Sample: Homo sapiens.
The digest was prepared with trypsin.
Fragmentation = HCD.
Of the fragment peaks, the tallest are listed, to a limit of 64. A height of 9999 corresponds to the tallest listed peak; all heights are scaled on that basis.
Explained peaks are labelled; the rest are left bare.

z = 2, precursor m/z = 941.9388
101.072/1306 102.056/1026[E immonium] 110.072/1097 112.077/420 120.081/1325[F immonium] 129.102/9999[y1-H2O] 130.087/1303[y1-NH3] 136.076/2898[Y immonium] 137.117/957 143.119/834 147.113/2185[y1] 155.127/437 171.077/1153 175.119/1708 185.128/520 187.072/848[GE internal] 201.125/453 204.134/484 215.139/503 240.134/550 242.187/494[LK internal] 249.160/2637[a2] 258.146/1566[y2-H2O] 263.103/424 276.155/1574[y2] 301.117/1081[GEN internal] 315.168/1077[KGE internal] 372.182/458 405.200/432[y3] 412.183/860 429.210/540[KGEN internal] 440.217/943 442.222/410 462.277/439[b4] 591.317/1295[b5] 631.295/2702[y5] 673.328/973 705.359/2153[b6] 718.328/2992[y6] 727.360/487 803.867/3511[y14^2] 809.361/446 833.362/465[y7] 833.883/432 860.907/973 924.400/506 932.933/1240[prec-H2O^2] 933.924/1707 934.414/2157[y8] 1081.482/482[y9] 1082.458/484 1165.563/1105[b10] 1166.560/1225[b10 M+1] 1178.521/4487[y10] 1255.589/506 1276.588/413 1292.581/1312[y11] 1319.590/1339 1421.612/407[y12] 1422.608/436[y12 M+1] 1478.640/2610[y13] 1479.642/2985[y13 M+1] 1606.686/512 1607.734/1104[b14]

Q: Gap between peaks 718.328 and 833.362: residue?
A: Gap of 115.034 observed, consistent with residue mass 115.027 for aspartate (D).

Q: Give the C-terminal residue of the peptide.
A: K = lysine.

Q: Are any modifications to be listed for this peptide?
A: No, nothing to report.

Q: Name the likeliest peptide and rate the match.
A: YLKGENPFTDSPEEEK
Match confidence: 99%

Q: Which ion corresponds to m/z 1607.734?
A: m/z 1607.734 is identified as b14, representing the first 14 residues (YLKGENPFTDSPEE), charge 1+.

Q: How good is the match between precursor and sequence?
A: The m/z calculates to 941.9389, so the error is -0.1 ppm.

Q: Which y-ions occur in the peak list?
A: y1, y2, y3, y5, y6, y7, y8, y9, y10, y11, y12, y13 and y14.

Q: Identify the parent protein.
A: A-kinase anchor protein 8-like (AKAP8L, Q9ULX6), residues 542 to 557.